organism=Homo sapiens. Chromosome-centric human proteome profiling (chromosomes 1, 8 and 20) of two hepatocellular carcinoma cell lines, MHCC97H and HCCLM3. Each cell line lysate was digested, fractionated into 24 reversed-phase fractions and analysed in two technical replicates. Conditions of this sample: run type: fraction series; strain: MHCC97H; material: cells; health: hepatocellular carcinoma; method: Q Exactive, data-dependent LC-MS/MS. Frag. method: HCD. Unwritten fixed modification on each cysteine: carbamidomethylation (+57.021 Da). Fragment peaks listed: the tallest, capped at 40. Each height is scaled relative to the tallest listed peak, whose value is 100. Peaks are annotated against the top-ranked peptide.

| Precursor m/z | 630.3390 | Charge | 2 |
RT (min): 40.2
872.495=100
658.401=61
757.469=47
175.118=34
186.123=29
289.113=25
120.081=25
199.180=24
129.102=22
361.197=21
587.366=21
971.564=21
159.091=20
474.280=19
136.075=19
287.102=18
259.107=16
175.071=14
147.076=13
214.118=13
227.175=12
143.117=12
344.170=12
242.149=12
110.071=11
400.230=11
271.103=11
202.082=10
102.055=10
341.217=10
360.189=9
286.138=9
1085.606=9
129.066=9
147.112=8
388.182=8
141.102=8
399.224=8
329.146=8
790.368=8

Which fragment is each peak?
{"147.08": "a2", "159.09": "immonium W", "175.07": "b2", "175.12": "y1", "186.12": "internal NV-CO", "199.18": "internal LL-CO", "202.08": "internal SN", "214.12": "internal NV", "227.18": "internal LL", "271.10": "b3-H2O", "286.14": "internal DVA", "289.11": "b3", "329.15": "internal NVD", "344.17": "y2-NH3", "360.19": "a4", "361.20": "y2", "388.18": "b4", "399.22": "internal DVAL", "474.28": "y3", "587.37": "y4", "658.40": "y5", "757.47": "y6", "872.50": "y7", "971.56": "y8", "1085.61": "y9"}

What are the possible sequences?
- SSNVDVALLWR [high, 99%]

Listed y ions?
y1, y2, y3, y4, y5, y6, y7, y8 and y9.

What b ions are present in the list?
b2, b3 and b4.

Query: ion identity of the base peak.
The identity of the m/z 872.495 peak is y7: the last 7 residues (DVALLWR), charge 1+.

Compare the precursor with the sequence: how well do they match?
Taking 630.3408 as the calculated m/z, the error equals -2.8 ppm.